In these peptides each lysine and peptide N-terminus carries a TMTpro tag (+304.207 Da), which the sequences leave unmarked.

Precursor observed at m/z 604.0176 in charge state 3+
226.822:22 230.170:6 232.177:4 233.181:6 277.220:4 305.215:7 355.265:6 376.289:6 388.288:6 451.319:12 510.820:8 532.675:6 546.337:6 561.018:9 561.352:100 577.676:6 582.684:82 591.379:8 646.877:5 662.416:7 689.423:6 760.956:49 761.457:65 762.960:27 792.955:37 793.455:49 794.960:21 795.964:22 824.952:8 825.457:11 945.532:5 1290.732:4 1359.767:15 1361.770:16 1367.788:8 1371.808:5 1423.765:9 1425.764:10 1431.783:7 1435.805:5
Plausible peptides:
#1 KAM[Oxidation]EAGM[Oxidation]K: tentative, 60%
#2 other: tentative, 40%
Explained peaks: prec-CH4SO+++ = 582.684 | y1+ = 451.319 | y3-CH4SO+ = 591.379 | whole tag = 305.215 | y4-CH4SO+ = 662.416

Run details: Taxon: Bdellovibrio bacteriovorus HD100. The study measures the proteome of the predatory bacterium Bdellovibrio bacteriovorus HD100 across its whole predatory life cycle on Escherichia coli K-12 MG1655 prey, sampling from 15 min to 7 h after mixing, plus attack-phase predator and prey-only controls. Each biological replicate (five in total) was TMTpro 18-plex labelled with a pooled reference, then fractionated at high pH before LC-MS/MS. Digestion: trypsin. The spectra were recorded on Orbitrap Fusion Lumos.